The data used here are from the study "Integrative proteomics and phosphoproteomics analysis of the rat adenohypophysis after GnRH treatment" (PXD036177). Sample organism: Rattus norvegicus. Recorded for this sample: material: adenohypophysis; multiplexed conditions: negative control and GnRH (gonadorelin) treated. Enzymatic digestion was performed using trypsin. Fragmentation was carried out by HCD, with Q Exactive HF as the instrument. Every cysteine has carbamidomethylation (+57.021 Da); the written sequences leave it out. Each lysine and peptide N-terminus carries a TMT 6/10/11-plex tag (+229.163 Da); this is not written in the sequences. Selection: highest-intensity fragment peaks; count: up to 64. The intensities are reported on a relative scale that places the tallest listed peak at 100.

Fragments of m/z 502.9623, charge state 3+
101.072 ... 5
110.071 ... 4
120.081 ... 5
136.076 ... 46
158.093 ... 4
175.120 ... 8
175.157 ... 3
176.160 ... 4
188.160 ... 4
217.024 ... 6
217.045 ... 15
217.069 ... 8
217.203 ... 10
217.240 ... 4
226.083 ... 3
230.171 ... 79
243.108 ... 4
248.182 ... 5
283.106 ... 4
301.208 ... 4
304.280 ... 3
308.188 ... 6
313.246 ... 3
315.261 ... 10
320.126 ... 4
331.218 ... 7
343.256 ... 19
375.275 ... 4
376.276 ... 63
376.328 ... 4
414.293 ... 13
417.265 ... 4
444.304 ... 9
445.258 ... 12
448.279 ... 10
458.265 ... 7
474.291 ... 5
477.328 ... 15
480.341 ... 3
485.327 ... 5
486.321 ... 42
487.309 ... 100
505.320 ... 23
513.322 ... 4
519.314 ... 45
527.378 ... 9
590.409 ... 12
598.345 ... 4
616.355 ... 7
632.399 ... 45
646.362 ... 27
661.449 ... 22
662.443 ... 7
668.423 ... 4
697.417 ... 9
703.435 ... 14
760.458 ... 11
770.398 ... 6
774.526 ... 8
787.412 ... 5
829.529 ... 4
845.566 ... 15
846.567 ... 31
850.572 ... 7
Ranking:
- AFAAIGEQNK [medium, 75%]
- AFAIAGEQNK [very low, 5%]
These differ by one swap of neighbours.
Observed mass: 1505.865 Da
Labelled peaks (best match): [(230.171, "cleaved tag"), (376.276, "y1"), (519.314, "b3"), (703.435, "b5"), (760.458, "b6"), (448.279, "b2"), (120.081, "Imm-F"), (101.072, "Imm-Q"), (787.412, "y5-NH3"), (301.208, "b1")]